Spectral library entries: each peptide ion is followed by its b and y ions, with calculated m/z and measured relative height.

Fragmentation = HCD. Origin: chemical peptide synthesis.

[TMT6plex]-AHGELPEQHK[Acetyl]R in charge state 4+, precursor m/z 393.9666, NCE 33
[
MZ:175.119, abundance:36, assignment:y1
MZ:219.637, abundance:68, assignment:b2++
MZ:241.645, abundance:24, assignment:y3++
MZ:248.147, abundance:30, assignment:b3++
MZ:301.207, abundance:61, assignment:b1
MZ:312.669, abundance:100, assignment:b4++
MZ:345.224, abundance:50, assignment:y2
MZ:369.211, abundance:50, assignment:b5++
MZ:410.214, abundance:11, assignment:b9+++
MZ:417.737, abundance:3, assignment:b6++
MZ:418.722, abundance:29, assignment:y6++
MZ:438.266, abundance:18, assignment:b2
MZ:475.264, abundance:3, assignment:y7++
MZ:482.283, abundance:47, assignment:y3
MZ:495.288, abundance:15, assignment:b3
MZ:610.342, abundance:25, assignment:y4
MZ:624.330, abundance:58, assignment:b4
MZ:737.414, abundance:20, assignment:b5
MZ:739.385, abundance:18, assignment:y5
]

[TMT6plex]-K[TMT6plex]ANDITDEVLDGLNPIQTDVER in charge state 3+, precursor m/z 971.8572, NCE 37
[
MZ:175.119, abundance:16, assignment:y1
MZ:294.218, abundance:2, assignment:b1++
MZ:304.162, abundance:4, assignment:y2
MZ:329.736, abundance:2, assignment:b2++
MZ:386.758, abundance:4, assignment:b3++
MZ:403.230, abundance:22, assignment:y3
MZ:444.271, abundance:70, assignment:b4++
MZ:479.254, abundance:3, assignment:y8++
MZ:500.813, abundance:14, assignment:b5++
MZ:518.257, abundance:5, assignment:y4
MZ:551.337, abundance:10, assignment:b6++
MZ:587.428, abundance:5, assignment:b1
MZ:608.851, abundance:86, assignment:b7++
MZ:619.305, abundance:9, assignment:y5
MZ:658.465, abundance:1, assignment:b2
MZ:673.372, abundance:100, assignment:b8++
MZ:722.906, abundance:34, assignment:b9++
MZ:747.363, abundance:14, assignment:y6
MZ:772.508, abundance:1, assignment:b3
MZ:779.448, abundance:8, assignment:b10++
MZ:836.962, abundance:21, assignment:b11++
MZ:860.447, abundance:6, assignment:y7
MZ:865.472, abundance:15, assignment:b12++
MZ:887.535, abundance:13, assignment:b4
MZ:922.014, abundance:2, assignment:b13++
MZ:957.500, abundance:43, assignment:y8
MZ:979.036, abundance:2, assignment:b14++
MZ:1000.619, abundance:4, assignment:b5
MZ:1071.543, abundance:19, assignment:y9
MZ:1101.667, abundance:2, assignment:b6
MZ:1184.627, abundance:5, assignment:y10
MZ:1216.694, abundance:8, assignment:b7
MZ:1241.648, abundance:22, assignment:y11
MZ:1345.736, abundance:7, assignment:b8
MZ:1356.675, abundance:12, assignment:y12
MZ:1444.805, abundance:3, assignment:b9
MZ:1469.759, abundance:9, assignment:y13
MZ:1568.828, abundance:3, assignment:y14
MZ:1672.916, abundance:1, assignment:b11
]

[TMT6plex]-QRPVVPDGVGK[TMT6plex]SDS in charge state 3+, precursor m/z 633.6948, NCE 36
[
MZ:257.669, abundance:5, assignment:b2++
MZ:355.729, abundance:9, assignment:b4++
MZ:358.229, abundance:3, assignment:b1
MZ:405.263, abundance:18, assignment:b5++
MZ:453.790, abundance:4, assignment:b6++
MZ:511.303, abundance:100, assignment:b7++
MZ:514.330, abundance:3, assignment:b2
MZ:539.814, abundance:9, assignment:b8++
MZ:545.783, abundance:12, assignment:y9++
MZ:589.348, abundance:6, assignment:b9++
MZ:595.317, abundance:1, assignment:y10++
MZ:617.859, abundance:2, assignment:b10++
MZ:665.367, abundance:2, assignment:y4
MZ:710.451, abundance:2, assignment:b4
MZ:722.388, abundance:17, assignment:y5
MZ:771.428, abundance:1, assignment:y13++
MZ:809.519, abundance:8, assignment:b5
MZ:821.457, abundance:2, assignment:y6
MZ:878.478, abundance:26, assignment:y7
MZ:993.505, abundance:4, assignment:y8
MZ:1021.599, abundance:3, assignment:b7
MZ:1078.621, abundance:1, assignment:b8
MZ:1090.558, abundance:9, assignment:y9
]